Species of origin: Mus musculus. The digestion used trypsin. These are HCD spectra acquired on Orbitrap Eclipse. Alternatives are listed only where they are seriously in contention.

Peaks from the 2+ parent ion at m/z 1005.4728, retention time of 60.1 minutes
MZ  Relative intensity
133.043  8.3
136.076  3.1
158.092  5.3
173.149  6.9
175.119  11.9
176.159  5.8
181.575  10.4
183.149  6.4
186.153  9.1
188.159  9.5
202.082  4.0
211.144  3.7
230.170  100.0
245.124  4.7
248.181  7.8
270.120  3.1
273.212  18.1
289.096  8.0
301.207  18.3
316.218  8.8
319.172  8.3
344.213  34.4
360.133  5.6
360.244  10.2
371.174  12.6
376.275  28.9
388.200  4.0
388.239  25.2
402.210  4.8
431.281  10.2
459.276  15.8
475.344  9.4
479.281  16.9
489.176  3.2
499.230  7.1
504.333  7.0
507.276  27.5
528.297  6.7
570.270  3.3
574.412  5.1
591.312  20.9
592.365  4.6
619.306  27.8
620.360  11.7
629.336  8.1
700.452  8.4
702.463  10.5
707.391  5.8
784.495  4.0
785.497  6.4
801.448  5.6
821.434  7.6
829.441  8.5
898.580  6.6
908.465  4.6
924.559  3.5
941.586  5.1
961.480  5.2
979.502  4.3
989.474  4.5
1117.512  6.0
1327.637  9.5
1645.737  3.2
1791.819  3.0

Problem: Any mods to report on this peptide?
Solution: Yes, this peptide has a TMT 6/10/11-plex tag on the N-terminus, carbamidomethylation on C4, carbamidomethylation on C7 and oxidation on M13.

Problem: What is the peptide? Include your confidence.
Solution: (+229.16)-ASAC(+57.02)PLC(+57.02)QAELNM(+15.99)GSR
ID confidence: high

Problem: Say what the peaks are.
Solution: y(1) 175.12; y(3) 319.17; b(1) 301.21; b(2) 388.24; b(3) 459.28; b(4) 619.31; b(6) 829.44; b(7) 989.47; y(1)-NH3 158.09; y(2)-NH3 245.12; y(4)-CH4SO 402.21; y(6)-CH4SO 629.34; y(10)-CH4SO 1117.51; y(12)-CH4SO 1327.64; y(15)-CH4SO 1645.74; a(1) 273.21; a(2) 360.24; a(3) 431.28; a(4) 591.31; a(6) 801.45; a(7) 961.48; internal C(+57.02)QA 360.13; internal C(+57.02)PL 371.17; internal C(+57.02)QAE 489.18; internal PLC(+57.02)Q 499.23; internal PLC(+57.02)QA 570.27; imm(C(cam)) 133.04; tag ion 230.17
Probable co-eluting peptide: (+229.16)-NYISNSAQSNGAVVK(+229.16)/2 at m/z 1005.55, with y(1) 376.28; y(2) 475.34; b(2) 507.28; y(3) 574.41; b(3) 620.36; b(4) 707.39; b(5) 821.43; b(6) 908.47; b(7) 979.50